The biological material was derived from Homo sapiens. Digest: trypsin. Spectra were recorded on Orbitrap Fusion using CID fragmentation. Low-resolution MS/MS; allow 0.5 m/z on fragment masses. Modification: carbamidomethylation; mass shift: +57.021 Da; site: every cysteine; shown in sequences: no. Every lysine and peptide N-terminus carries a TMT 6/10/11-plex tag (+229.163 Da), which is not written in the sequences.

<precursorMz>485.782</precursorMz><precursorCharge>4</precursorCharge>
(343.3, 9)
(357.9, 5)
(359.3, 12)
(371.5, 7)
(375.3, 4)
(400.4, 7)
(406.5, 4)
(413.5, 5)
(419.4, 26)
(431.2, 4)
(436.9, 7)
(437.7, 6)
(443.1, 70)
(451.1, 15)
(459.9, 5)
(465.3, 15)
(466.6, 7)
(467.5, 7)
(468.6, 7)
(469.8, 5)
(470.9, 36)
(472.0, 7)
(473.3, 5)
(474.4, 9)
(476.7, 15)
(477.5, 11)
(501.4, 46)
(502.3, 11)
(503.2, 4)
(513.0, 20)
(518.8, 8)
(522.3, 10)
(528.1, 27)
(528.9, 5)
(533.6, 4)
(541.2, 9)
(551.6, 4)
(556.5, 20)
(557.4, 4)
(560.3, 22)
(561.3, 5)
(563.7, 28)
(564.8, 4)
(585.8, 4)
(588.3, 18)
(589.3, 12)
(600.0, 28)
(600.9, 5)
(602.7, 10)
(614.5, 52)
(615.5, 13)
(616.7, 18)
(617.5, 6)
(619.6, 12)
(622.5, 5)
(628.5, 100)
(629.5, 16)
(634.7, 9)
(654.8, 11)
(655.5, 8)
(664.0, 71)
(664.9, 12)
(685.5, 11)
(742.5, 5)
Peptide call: LSAIAGSSGNKHPSR (prob. 0.99)
Modifications: only the fixed ones
Formula: C77[13C]8H144N24[15N]2O25
Matched intensity: 49%
Cleavages seen: 8 of 14
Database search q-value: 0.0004
Source protein: Signal-induced proliferation-associated 1-like protein 3 (SIPA1L3, O60292)
Position in protein: 1232-1246
Protein's organism: Homo sapiens
Measured neutral mass: 1939.099 Da
Peak labels:
mz,ion
343.3,b1
359.3,y3
443.1,y11+++
501.4,b3
502.3,b3 iso1
513.0,y7++
556.5,y8++
600.0,y9++
614.5,b4
615.5,b4 iso1
628.5,y10++
664.0,y11++
685.5,b5
742.5,b6